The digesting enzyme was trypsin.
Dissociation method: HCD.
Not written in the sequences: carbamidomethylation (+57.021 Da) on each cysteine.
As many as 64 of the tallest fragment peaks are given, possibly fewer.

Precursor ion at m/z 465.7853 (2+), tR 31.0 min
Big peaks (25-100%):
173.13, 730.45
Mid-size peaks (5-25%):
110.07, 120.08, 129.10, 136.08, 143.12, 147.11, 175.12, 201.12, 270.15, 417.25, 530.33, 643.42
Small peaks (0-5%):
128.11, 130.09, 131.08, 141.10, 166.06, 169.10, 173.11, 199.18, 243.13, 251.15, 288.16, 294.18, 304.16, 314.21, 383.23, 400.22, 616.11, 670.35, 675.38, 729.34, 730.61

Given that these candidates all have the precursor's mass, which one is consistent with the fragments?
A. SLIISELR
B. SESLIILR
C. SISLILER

Result: C, SISLILER. b and y ions matched to peaks: 5 for A, 1 for B and 8 for C.

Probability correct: 99%
Matched peaks: 175.12: y1, 304.16: y2, 417.25: y3, 530.33: y4, 643.42: y5, 730.45: y6, 201.12: b2, 288.16: b3, 400.22: y3-NH3, 270.15: b3-H2O, 383.23: b4-H2O, 173.13: a2, 243.13: int LE, 314.21: int ISL